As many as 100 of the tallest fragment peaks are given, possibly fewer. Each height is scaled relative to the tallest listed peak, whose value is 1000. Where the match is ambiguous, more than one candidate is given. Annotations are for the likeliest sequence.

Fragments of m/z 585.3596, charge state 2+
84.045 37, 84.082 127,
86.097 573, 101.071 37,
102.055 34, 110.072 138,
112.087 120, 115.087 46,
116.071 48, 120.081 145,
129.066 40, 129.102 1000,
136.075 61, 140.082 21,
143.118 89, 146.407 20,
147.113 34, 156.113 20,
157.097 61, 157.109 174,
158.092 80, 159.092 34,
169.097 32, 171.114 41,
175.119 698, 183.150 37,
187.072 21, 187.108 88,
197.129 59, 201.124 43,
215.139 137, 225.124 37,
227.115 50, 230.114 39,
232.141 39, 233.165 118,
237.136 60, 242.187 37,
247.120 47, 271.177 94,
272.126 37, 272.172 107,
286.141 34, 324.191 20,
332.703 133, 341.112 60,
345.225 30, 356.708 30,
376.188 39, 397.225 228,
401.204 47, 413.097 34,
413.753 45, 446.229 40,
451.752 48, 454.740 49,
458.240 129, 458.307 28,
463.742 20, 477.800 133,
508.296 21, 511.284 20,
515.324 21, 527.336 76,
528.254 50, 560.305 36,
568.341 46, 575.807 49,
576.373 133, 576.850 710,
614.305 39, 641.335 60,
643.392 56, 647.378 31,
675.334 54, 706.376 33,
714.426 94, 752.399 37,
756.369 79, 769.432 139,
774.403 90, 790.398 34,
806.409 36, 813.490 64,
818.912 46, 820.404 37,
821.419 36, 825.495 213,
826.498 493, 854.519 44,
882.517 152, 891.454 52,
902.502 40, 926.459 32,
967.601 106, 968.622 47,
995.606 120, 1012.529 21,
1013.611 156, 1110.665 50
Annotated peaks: 576.850 [parent-NH3²⁺]; 175.119 [y_1]; 86.097 [immonium L/I]; 157.109 [y_1-H2O]; 1013.611 [y_11]; 882.517 [b_10]; 769.432 [b_9]; 112.087 [immonium R-NH3]; 995.606 [b_11]; 967.601 [a_11]; 714.426 [y_8]; 271.177 [y_2-NH3]; 158.092 [y_1-NH3]; 527.336 [b_5]; 813.490 [y_9]; 643.392 [y_7]; 227.115 [b_2-NH3]; 854.519 [a_10]; 752.399 [b_9-NH3]; 356.708 [b_8²⁺]; 458.307 [y_4]; 515.324 [y_5]
Best candidate: RSLVAGAGGLLR - high, 99%
Precursor error: +0.5 ppm; Share of listed intensity explained: 38%; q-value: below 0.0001; Protein: Enoyl-CoA hydratase (FRAAL3799, Q0RJ70); Location: 131-142; Taxon: Frankia alni; Neutral mass: 1168.705 Da; Residues whose order the peaks leave open: S2-L3, G6-A7

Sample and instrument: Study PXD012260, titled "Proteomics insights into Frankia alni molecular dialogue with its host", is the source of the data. Sample source (organism): Frankia alni ACN14a. Sample conditions: strain: ACN14a. The peptides come from proteins digested with trypsin. Acquisition was done on Q Exactive.